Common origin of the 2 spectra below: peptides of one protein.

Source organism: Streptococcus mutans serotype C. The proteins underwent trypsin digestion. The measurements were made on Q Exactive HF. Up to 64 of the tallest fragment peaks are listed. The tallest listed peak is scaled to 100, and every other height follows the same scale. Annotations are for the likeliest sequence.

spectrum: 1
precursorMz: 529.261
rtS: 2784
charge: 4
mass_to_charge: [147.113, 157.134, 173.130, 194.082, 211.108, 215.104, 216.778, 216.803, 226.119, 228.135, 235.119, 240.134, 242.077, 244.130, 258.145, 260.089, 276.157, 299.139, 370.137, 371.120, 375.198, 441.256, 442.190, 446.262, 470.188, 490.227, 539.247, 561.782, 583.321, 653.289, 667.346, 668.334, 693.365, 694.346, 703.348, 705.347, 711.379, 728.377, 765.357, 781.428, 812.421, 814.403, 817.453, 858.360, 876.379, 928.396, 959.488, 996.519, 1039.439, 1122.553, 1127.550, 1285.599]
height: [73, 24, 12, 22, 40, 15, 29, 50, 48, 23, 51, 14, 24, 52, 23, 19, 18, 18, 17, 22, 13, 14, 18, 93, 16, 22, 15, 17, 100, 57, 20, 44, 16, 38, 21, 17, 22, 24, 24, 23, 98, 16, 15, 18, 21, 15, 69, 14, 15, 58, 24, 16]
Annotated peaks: 147.113 is y(1), 276.157 is y(2), 446.262 is y(4), 583.321 is y(5), 711.379 is y(6), 812.421 is y(7), 959.488 is y(8), 1122.553 is y(9), 561.782 is y(9)^2, 1285.599 is y(10), 814.403 is y(13)^2, 228.135 is b(2), 258.145 is y(2)-H2O, 693.365 is y(6)-H2O, 694.346 is y(6)-NH3, 211.108 is b(2)-NH3, 470.188 is b(5)-NH3, 705.347 is prec^3, 215.104 is DV internal, 242.077 is GSD-H2O internal, 244.130 is DK internal, 260.089 is GSD internal
Possible identities:
* VQGSDVDKYYFTQHGLEK (prob. 99%)
Likely co-fragmented peptide: IAPHLVEGIYDNNK (3+, m/z 528.28): 375.198 is y(3), 490.227 is y(4), 653.289 is y(5), 817.453 is b(8)

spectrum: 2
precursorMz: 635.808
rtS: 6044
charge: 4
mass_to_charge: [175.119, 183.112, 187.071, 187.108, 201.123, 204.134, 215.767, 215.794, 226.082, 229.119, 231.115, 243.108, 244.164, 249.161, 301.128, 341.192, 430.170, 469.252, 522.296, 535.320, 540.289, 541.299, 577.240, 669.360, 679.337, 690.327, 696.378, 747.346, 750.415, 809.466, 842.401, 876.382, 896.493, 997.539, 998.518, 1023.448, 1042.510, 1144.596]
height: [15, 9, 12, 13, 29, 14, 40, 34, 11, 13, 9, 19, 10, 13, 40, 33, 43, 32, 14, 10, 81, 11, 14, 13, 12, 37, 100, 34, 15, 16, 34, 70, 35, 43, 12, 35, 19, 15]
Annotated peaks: 204.134 is y(2), 341.192 is y(3), 469.252 is y(5), 540.289 is y(6), 696.378 is y(8), 809.466 is y(9), 896.493 is y(10), 997.539 is y(11), 1144.596 is y(12), 301.128 is b(2), 430.170 is b(3), 577.240 is b(4), 690.327 is b(5), 747.346 is b(6), 876.382 is b(7), 1023.448 is b(8), 187.108 is y(2)-NH3, 183.112 is SL-H2O internal, 187.071 is GE internal, 201.123 is SL internal, 243.108 is NQ internal
Possible identities:
* YHEFLGEFMNQFTSLGVAGAHGK (prob. 99%)

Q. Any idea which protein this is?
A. UDP-N-acetylmuramate--L-alanine ligase (murC, Q8DSP4).

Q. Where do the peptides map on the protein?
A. VQGSDVDKYYFTQHGLEK (38-55), YHEFLGEFMNQFTSLGVAGAHGK (101-123).

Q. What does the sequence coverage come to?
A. The peptides cover 41 of the 452 residues, i.e. 9%.